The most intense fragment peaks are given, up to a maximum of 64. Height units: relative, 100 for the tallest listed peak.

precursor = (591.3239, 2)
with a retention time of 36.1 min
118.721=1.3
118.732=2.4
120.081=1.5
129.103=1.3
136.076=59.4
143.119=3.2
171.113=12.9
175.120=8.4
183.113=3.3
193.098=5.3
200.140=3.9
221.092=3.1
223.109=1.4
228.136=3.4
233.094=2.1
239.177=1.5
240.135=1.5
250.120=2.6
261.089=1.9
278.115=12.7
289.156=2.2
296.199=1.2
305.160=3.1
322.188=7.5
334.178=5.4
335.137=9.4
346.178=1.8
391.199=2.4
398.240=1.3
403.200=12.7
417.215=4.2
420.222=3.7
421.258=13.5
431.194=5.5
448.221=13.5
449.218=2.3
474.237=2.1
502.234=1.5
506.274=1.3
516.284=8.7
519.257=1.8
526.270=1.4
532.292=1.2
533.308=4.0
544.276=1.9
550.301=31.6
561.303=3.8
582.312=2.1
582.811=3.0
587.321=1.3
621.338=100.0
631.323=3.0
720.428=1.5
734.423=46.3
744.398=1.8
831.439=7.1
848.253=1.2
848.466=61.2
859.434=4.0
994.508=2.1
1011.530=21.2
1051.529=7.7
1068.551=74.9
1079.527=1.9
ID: IGYNLAEVFR (confidence 99%)
Modifications: none
Molecular formula: C55H84N14O15
Monoisotopic mass: 1180.6241 Da
Precursor mass error: +7.8 ppm
Backbone bonds with an ion: 9 of 9
Species: Nitratidesulfovibrio vulgaris
Precursor neutral mass: 1180.633 Da
Order not shown by the fragments: none
Peaks accounted for: y5 (621.338), y9 (1068.551), y7 (848.466), imm. Y (136.076), y6 (734.423), y4 (550.301), y8 (1011.530), y3 (421.258), b4 (448.221), b2 (171.113), int(YN) (278.115), int(GYN) (335.137), y1 (175.120), y9-NH3 (1051.529), y2 (322.188), y7-NH3 (831.439), b4-NH3 (431.194), b3 (334.178), int(GY-CO) (193.098), a5 (533.308), int(NL-CO) (200.140), b5 (561.303), a4 (420.222), int(NL) (228.136), a2 (143.119), y2-NH3 (305.160), int(GY) (221.092), precursor-NH3++ (582.811), int(YN-CO) (250.120), int(YNL) (391.199), y8-NH3 (994.508), precursor-H2O++ (582.312), b5-NH3 (544.276), imm. F (120.081), y9-NH3++ (526.270), y8++ (506.274), y4-H2O (532.292)

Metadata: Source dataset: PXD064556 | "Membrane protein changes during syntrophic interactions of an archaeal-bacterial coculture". The study covers Nitratidesulfovibrio vulgaris str. Hildenborough and Methanococcus maripaludis S2. Conditions of this sample: material: whole cells; medium: CCMA medium, anaerobic, 37 °C; time: stationary phase. Proteins were proteolysed with trypsin. Fragment spectra were generated by HCD and measured on Orbitrap Exploris 480.